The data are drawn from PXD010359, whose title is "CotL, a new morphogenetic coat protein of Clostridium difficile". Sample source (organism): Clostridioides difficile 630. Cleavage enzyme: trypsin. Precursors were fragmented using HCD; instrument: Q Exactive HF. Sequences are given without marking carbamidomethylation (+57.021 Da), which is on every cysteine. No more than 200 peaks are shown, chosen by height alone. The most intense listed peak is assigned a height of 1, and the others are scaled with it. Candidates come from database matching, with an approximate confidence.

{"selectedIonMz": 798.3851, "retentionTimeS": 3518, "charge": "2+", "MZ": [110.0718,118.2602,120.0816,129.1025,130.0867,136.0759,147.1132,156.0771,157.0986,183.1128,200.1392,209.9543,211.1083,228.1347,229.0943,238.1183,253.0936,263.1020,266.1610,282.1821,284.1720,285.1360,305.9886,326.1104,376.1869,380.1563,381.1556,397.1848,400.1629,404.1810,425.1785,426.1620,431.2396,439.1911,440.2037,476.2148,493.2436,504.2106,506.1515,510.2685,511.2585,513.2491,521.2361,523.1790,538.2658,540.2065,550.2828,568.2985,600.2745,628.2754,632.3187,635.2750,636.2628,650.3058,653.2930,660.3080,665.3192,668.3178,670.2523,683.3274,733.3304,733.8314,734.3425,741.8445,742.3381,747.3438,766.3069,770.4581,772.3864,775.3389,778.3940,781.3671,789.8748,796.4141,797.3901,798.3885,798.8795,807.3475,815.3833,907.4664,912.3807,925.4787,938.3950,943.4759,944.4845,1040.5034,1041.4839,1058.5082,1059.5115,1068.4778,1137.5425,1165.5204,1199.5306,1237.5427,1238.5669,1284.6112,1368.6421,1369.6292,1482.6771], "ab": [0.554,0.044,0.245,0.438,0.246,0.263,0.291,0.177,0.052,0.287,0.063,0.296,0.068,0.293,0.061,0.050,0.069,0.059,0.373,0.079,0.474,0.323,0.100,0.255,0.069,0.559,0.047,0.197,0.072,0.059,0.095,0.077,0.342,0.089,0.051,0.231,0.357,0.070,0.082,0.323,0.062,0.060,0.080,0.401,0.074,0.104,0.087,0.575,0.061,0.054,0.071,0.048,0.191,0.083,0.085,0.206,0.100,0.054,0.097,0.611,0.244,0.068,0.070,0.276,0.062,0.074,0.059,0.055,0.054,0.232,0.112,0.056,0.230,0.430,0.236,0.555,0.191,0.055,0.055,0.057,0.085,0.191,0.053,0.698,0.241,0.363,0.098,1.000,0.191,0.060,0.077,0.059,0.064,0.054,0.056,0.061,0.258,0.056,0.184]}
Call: IND(-18.01)NVDFLDHFHK (confidence 85%); alternatively something else (confidence 15%)
Formula: C73H102N20O21; Precursor error: +1.8 ppm; Matched intensity: 67%; Species: Clostridioides difficile
Peak identities: y1 = 147.1132; y2 = 284.1720; y3 = 431.2396; y4 = 568.2985; y5 = 683.3274; y6 = 796.4141; y7 = 943.4759; y8 = 1058.5082; y11 = 1368.6421; y12 = 1482.6771; y12 2+ = 741.8445; b2 = 228.1347; b4 = 439.1911; b5 = 538.2658; b6 = 653.2930; b10 = 1165.5204; y1-H2O = 129.1025; y1-NH3 = 130.0867; y2-H2O = 266.1610; y5-H2O = 665.3192; y6-H2O = 778.3940; y7-H2O = 925.4787; y8-H2O = 1040.5034; y8-NH3 = 1041.4839; y12-NH3 2+ = 733.3304; b2-NH3 = 211.1083; b5-NH3 = 521.2361; b6-H2O = 635.2750; b6-NH3 = 636.2628; a2 = 200.1392; a5 = 510.2685; p-NH3 2+ = 789.8748; p 2+ = 798.3885; int. DH = 253.0936; int. DF = 263.1020; int. HF = 285.1360; int. ND(-18.01)N = 326.1104; int. DFL = 376.1869; int. DHF = 400.1629; int. ND(-18.01)NV = 425.1785; int. D(-18.01)NVD = 426.1620; int. NVDF = 476.2148; int. FLDH = 513.2491; immonium H = 110.0718; immonium F = 120.0816; y12-NH3 2+ M+1 = 733.8314; y7 M+1 = 944.4845; y8 M+1 = 1059.5115